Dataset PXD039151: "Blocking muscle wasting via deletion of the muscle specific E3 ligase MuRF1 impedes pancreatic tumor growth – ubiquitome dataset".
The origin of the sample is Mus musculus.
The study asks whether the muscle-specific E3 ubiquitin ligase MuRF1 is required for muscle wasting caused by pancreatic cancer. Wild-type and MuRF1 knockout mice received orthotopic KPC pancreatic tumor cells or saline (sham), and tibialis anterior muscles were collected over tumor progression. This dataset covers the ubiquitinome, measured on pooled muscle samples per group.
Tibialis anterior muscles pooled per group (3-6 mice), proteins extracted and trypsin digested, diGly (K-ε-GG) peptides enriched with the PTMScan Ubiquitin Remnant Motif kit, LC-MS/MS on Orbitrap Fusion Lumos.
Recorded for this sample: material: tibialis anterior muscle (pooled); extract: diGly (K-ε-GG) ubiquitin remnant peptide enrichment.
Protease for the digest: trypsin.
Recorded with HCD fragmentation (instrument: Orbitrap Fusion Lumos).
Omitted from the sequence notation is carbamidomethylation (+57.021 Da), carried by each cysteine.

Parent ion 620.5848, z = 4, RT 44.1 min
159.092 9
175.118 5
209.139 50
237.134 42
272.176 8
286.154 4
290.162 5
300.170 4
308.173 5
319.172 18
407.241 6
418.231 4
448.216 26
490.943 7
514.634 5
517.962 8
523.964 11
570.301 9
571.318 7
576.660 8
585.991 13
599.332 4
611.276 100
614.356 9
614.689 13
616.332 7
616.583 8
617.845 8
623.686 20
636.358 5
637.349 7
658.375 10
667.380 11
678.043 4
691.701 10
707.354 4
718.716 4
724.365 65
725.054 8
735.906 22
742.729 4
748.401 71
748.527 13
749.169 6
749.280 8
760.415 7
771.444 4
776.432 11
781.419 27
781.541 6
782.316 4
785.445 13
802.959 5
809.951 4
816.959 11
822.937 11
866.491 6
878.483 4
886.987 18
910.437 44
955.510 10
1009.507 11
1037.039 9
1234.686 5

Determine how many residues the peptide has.
20 residues in total.

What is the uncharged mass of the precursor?
It comes to 2478.310 Da, via (m/z − 1.00728) × 4.

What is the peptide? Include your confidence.
- HVAVYHKGRFFKVWLYEGSR - 0.99

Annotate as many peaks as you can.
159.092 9 imm. W
175.118 5 y1+
209.139 50 a2+
237.134 42 b2+
272.176 8 int. WL-CO
286.154 4 int. VW
290.162 5 b3-H2O+
300.170 4 int. WL
308.173 5 b3+
319.172 18 y3+
407.241 6 b4+
418.231 4 b7++
448.216 26 y4+
490.943 7 b12+++
514.634 5 unassigned
517.962 8 unassigned
523.964 11 b13+++
570.301 9 b5+
571.318 7 unassigned
576.660 8 unassigned
585.991 13 b14+++
599.332 4 unassigned
611.276 100 y5+
614.356 9 unassigned
614.689 13 unassigned
616.332 7 p-NH3++++
616.583 8 p-NH3++++ 13C
617.845 8 unassigned
623.686 20 b15+++
636.358 5 unassigned
637.349 7 y15+++
658.375 10 unassigned
667.380 11 unassigned
678.043 4 b16+++
691.701 10 y16+++
707.354 4 b6+
718.716 4 unassigned
724.365 65 y6+
725.054 8 unassigned
735.906 22 b12++
742.729 4 unassigned
748.401 71 y18+++
748.527 13 unassigned
749.169 6 unassigned
749.280 8 unassigned
760.415 7 unassigned
771.444 4 unassigned
776.432 11 b13-H2O++
781.419 27 y19+++
781.541 6 unassigned
782.316 4 unassigned
785.445 13 b13++
802.959 5 unassigned
809.951 4 unassigned
816.959 11 unassigned
822.937 11 y13++
866.491 6 unassigned
878.483 4 b14++
886.987 18 y14++
910.437 44 y7+
955.510 10 y15++
1009.507 11 y8+
1037.039 9 y16++
1234.686 5 unassigned

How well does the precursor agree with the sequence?
The expected m/z is 620.5841, making the error +1.1 ppm.

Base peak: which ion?
That's y5+ at m/z 611.276, in other words the last 5 residues (YEGSR), charge 1+.

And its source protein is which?
Carnitine O-palmitoyltransferase 1, muscle isoform (Cpt1b, Q924X2), residues 334 to 353.

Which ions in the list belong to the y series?
y1, y3, y4, y5, y6, y7, y8, y13, y14, y15, y16, y18 and y19.